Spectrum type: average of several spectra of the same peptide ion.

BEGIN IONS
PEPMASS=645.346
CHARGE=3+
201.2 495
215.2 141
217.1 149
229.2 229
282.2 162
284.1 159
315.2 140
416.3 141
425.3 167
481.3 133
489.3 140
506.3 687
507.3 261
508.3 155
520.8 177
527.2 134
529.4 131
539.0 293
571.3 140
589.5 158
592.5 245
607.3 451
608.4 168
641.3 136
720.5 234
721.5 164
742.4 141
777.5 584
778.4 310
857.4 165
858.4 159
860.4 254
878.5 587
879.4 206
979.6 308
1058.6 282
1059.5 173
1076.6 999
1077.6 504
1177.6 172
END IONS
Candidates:
1. EVLTTNVTPTTGLTPYAR, almost certain, 99%
Calculated mass: 1933.0157 Da
Bond coverage: 9 of 17
From protein: Apolipoprotein N-acyltransferase (lnt, P23930)
Protein's organism: Escherichia coli
Order not shown by the fragments: E1-V2, L3-V7, P15-R18
Fragment annotation: {"506.3": "y4", "607.3": "y5", "720.5": "y6", "777.5": "y7", "878.5": "y8", "979.6": "y9", "1076.6": "y10", "539.0": "y10^2", "1177.6": "y11", "589.5": "y11^2", "229.2": "b2", "489.3": "y4-NH3", "860.4": "y8-H2O", "481.3": "y9-H2O^2", "1058.6": "y10-H2O", "425.3": "b4-H2O", "641.3": "b6-NH3", "201.2": "a2", "507.3": "y4 iso1", "608.4": "y5 iso1", "778.4": "y7 iso1", "879.4": "y8 iso1", "1059.5": "y10-H2O iso1", "1077.6": "y10 iso1"}

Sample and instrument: Organism of origin: Escherichia coli. Frag. method: HCD. Fragment masses are of low resolution, good to about 0.5 m/z.